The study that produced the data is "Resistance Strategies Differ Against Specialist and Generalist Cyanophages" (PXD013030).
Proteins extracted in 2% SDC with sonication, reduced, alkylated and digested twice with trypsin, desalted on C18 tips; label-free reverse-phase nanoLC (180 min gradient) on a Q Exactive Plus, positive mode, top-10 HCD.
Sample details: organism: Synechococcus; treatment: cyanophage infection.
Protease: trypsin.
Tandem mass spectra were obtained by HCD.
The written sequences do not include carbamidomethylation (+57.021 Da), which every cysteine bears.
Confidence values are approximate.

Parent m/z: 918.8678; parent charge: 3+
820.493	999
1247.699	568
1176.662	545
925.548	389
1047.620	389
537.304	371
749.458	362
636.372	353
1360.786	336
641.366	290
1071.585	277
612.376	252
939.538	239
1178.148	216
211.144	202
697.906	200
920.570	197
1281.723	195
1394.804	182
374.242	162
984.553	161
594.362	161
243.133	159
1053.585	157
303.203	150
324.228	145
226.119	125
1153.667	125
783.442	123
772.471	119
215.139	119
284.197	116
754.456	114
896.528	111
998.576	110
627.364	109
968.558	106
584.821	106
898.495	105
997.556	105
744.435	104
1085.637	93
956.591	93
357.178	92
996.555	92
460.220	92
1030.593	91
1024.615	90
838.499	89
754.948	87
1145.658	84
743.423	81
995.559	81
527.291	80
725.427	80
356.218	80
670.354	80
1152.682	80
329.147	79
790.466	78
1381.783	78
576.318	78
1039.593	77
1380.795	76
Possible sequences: {"ELLKQPQFSPLILAEQVAIVYAGVK": "high, 99%"}
PTMs: none
Formula: C130H212N30O35
Precursor error: +3.1 ppm
Intensity explained: 68%
Bond coverage: 17 of 24
Observed mass: 2753.582 Da
Identified fragments: int PL (211.144); a2 (215.139); int QP (226.119); b2 (243.133); int VAI (284.197); y3 (303.203); int PLI (324.228); int AEQ (329.147); b3 (356.218); int EQV (357.178); y4 (374.242); int PQFS (460.220); b9-H2O²⁺ (527.291); y5 (537.304); b10²⁺ (584.821); b5-H2O (594.362); b5 (612.376); y6 (636.372); b11²⁺ (641.366); int PQFSPL (670.354); b12²⁺ (697.906); y7 (749.458); b13²⁺ (754.456); y8 (820.493); b8 (984.553); y10-NH3 (1030.593); y10 (1047.620); b9 (1071.585); y11 (1176.662); y12 (1247.699); b11 (1281.723); y13 (1360.786); b12 (1394.804)